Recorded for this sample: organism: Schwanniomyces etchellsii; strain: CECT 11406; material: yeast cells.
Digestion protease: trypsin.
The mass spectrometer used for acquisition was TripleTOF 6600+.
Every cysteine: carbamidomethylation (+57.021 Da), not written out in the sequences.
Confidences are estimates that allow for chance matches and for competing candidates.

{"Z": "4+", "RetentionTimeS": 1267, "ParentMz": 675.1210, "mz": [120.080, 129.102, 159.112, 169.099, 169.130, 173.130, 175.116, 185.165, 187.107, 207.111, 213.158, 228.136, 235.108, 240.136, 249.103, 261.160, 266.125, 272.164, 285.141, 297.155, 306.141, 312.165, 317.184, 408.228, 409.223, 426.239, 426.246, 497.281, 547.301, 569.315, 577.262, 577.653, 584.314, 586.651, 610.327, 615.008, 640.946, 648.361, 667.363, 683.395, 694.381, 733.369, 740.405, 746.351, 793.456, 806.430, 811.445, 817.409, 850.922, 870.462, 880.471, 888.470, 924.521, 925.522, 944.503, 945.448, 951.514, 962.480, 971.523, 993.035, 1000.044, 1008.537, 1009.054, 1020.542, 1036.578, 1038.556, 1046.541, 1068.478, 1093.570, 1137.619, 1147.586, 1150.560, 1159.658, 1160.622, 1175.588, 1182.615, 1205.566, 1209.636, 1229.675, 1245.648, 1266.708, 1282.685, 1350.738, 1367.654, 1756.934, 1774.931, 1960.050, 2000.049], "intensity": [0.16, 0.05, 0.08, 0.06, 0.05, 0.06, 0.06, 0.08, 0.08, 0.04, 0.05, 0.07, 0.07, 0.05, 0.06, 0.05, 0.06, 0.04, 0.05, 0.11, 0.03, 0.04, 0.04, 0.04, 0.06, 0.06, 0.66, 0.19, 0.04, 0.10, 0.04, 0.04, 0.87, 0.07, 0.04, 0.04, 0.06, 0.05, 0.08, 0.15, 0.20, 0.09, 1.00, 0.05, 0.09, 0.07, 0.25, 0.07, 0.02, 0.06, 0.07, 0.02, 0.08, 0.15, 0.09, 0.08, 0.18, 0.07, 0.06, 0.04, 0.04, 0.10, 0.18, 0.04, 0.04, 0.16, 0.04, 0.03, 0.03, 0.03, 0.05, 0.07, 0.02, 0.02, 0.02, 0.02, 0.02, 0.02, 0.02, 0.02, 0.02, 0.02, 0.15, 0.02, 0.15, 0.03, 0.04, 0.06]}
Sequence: QHNLTRPDGPKPVVSFIAGVSAPPGR, probability 90%
Formula: C120H193N37O34 | Matched intensity: 55% | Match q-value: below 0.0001 | Neutral mass: 2696.455 Da | Residues whose order the peaks leave open: Q1-H2, L4-D8, G9-F16, P23-G25
Assigned peaks: immonium F (120.080), int. VS-CO (159.112), int. AP (169.099), y1 (175.116), int. VS (187.107), int. SF-CO (207.111), int. NL (228.136), int. SF (235.108), b2-NH3 (249.103), int. FI (261.160), b2 (266.125), y3-NH3 (312.165), y4-NH3 (409.223), y4 (426.246), y5 (497.281), b5-NH3 (577.262), y6 (584.314), y7 (683.395), b6-NH3 (733.369), y8 (740.405), y9 (811.445), y10 (924.521), b8-NH3 (945.448), b8 (962.480), y23 2+ (1159.658), b16-NH3 (1756.934)